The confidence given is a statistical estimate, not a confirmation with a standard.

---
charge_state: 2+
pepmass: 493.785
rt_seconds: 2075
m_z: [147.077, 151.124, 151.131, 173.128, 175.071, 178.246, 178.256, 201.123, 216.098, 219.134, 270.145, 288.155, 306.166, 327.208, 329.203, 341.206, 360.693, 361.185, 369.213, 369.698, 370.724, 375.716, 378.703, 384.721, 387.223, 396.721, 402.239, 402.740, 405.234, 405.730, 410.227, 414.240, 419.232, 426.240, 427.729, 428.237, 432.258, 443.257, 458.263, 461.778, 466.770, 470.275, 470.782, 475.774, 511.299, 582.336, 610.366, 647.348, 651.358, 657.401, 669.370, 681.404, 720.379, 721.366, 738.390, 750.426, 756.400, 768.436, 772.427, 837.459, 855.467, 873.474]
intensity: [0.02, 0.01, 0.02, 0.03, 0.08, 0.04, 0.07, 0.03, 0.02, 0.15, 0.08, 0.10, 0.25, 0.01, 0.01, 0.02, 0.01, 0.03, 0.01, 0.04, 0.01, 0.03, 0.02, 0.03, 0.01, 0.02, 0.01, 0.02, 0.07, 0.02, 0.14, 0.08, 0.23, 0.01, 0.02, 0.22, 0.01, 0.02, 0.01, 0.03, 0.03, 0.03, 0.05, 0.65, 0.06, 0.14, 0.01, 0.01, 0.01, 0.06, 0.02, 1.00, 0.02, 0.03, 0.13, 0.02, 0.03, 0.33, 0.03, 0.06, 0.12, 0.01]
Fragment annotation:
m/z 219.13: y2 +SI
m/z 306.17: y3 +S
m/z 405.23: y4 +V
m/z 458.26: y9^2
m/z 511.30: b5
m/z 582.34: b6 +A
m/z 681.40: b7 +V
m/z 341.21: b7^2
m/z 768.44: b8 +S
m/z 384.72: b8^2
m/z 855.47: b9 +S
m/z 428.24: b9^2
m/z 201.12: y2-18
m/z 288.16: y3-18
m/z 387.22: y4-18
m/z 750.43: b8-18
m/z 375.72: b8-18^2
m/z 837.46: b9-18
m/z 419.23: b9-18^2
m/z 147.08: internal-SS-28
m/z 175.07: internal-SS
m/z 610.37: internal-PRSVAV
Top hit: APRSVAVSSI (99%)
Modifications: none; Formula: C42H75N13O14; Calculated monoisotopic mass: 985.5556 Da; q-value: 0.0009; Protein's organism: Homo sapiens; Order not fixed by the main ion series: P2-V5

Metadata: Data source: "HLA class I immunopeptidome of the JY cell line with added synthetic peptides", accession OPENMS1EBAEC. Organism(s): Homo sapiens. Sample details: strain: JY cell line. Proteolytic digestion was not part of the sample preparation. The data were collected using CID fragmentation.